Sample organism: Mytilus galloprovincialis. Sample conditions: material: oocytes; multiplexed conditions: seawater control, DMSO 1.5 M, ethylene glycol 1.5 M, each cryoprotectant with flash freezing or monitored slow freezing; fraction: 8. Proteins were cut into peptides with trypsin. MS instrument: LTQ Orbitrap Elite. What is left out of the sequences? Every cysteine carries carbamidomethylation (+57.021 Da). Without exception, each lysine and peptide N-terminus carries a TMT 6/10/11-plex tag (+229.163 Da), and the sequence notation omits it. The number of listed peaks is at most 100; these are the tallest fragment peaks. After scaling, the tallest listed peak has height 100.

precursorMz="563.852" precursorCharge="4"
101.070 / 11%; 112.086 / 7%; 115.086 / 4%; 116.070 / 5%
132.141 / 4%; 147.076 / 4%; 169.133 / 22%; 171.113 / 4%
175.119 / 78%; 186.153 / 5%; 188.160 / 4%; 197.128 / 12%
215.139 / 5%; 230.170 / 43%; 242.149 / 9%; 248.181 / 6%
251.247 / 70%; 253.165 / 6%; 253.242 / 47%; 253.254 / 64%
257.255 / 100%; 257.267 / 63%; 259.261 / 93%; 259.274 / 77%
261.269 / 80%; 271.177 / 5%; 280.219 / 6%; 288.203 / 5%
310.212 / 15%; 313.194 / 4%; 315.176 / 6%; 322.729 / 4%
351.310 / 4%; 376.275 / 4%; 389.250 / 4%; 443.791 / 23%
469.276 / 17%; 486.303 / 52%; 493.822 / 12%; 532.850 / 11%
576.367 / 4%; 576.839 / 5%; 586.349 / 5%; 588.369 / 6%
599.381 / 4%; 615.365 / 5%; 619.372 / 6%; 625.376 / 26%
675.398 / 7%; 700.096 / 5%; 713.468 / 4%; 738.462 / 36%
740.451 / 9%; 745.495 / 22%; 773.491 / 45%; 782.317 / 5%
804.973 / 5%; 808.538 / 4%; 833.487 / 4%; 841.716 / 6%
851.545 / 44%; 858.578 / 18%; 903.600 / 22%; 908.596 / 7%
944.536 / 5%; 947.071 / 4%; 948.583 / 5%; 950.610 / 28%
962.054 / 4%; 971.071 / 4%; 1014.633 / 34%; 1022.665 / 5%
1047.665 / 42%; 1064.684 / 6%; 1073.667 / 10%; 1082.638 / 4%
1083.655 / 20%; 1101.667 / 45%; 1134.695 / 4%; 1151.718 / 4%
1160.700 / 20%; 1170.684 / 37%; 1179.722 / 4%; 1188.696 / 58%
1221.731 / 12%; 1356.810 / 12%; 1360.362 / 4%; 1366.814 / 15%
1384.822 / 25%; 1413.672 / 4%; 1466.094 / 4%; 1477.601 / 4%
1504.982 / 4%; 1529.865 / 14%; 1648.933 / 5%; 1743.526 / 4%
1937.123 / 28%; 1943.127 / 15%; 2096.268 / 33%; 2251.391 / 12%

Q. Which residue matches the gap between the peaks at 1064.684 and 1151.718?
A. The separation is 87.034, consistent with serine (S) at residue mass 87.032.

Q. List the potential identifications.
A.
1. KGELQSSPVLIRPTLR (0.99)

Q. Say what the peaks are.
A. 175.119 y1, 288.203 y2, 389.250 y3, 486.303 y4, 1064.684 y9, 532.850 y9²⁺, 1151.718 y10, 576.367 y10²⁺, 1366.814 y12, 740.451 y13²⁺, 804.973 y14²⁺, 833.487 y15²⁺, 322.729 b2²⁺, 773.491 b3, 443.791 b4²⁺, 1014.633 b5, 1101.667 b6, 1188.696 b7, 1384.822 b9, 271.177 y2-NH3, 469.276 y4-NH3, 625.376 y5-NH3, 313.194 y5-NH3²⁺, 738.462 y6-NH3, 851.545 y7-NH3, 950.610 y8-NH3, 1047.665 y9-NH3, 1134.695 y10-NH3, 1221.731 y11-NH3, 675.398 y12-NH3²⁺, 1648.933 y15-NH3, 1083.655 b6-H2O, 1170.684 b7-H2O, 745.495 a3, 1073.667 a6, 1160.700 a7, 169.133 internal PV-CO, 197.128 internal PV, 215.139 internal TL, 242.149 internal LQ, 310.212 internal PVL, 101.070 immonium Q, 112.086 immonium R-NH3, 230.170 cleaved tag

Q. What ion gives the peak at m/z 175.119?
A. m/z 175.119 corresponds to y1, i.e. the last residue (R), charge 1+.

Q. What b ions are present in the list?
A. b2, b3, b4, b5, b6, b7 and b9.

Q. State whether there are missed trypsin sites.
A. Yes, 1; the enzyme did not cut after K1.